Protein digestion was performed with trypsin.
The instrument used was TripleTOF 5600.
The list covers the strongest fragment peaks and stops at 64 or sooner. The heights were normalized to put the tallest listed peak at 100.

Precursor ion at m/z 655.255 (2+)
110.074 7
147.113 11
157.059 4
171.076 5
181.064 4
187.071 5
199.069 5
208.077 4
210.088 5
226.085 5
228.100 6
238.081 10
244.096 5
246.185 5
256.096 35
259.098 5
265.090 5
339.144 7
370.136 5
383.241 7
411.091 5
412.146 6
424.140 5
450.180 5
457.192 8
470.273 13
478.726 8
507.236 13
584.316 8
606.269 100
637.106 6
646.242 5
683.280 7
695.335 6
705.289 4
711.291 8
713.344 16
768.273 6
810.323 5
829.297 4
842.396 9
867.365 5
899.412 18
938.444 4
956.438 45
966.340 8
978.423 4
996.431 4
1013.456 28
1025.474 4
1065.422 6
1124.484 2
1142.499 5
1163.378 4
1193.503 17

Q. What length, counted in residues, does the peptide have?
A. It contains 12 residues.

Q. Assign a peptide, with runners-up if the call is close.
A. S[+79.9663]EGGGEENSHVK [99%]

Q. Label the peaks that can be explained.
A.
  110.074 imm(H)
  147.113 y1
  187.071 EG internal
  199.069 b2-H3PO4
  246.185 y2
  256.096 b3-H3PO4
  370.136 b5-H3PO4
  383.241 y3
  411.091 b4
  470.273 y4
  478.726 y9++
  507.236 y10++
  584.316 y5
  606.269 precursor-H3PO4++
  646.242 precursor-H2O++
  695.335 y6-H2O
  713.344 y6
  829.297 b9-H3PO4
  842.396 y7
  899.412 y8
  938.444 y9-H2O
  956.438 y9
  966.340 b10-H3PO4
  996.431 y10-NH3
  1013.456 y10
  1065.422 b11-H3PO4
  1124.484 y11-H2O
  1142.499 y11
  1163.378 b11